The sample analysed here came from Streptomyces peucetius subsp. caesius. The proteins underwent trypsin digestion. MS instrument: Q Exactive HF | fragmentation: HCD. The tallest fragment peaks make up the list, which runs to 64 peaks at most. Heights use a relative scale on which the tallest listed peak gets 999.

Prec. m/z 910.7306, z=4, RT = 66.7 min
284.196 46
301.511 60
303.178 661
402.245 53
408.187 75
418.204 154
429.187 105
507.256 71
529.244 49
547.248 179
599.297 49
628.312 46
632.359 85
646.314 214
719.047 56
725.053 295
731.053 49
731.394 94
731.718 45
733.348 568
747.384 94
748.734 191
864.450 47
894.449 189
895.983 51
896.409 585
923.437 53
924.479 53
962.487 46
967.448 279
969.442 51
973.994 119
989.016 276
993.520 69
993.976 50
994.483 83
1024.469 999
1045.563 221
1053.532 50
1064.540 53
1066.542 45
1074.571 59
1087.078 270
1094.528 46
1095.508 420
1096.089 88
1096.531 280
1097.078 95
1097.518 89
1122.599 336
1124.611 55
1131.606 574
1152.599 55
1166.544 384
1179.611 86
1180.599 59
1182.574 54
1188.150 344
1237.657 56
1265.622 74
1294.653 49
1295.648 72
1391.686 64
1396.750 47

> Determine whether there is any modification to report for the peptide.
No, none to report.

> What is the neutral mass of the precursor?
It comes to 3638.893 Da, via (m/z − 1.00728) × 4.

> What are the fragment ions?
ion	m/z
y_3 +GAR	303.178
y_4 +D	418.204
y_5 +E	547.248
y_6 +V	646.314
y_7 +S	733.348
y_8 +Y	896.409
y_9 +A	967.448
y_10 +G	1024.469
y_11 +A	1095.508
y_12 +A	1166.544
y_13 +V	1265.622
y_32+++	1066.542
b_13	1396.750
b_17++	895.983
b_19++ +GE	989.016
b_20++ +I	1045.563
b_21++ +T	1096.089
b_21+++	731.053
b_22++ +A	1131.606
b_23++ +L	1188.150
y_5-H2O	529.244
y_6-H2O	628.312
b_21-H2O++	1087.078
b_22-H2O++	1122.599
int(ALV)	284.196
b_21+++ iso1	731.394

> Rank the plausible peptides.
{"ILTDNGVRPSVLMGHSLGEITALVAAGAYSVEDGAR": 0.99}

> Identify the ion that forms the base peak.
The ion at m/z 1024.469 is y_10, corresponding to the last 10 residues (GAYSVEDGAR), charge 1+.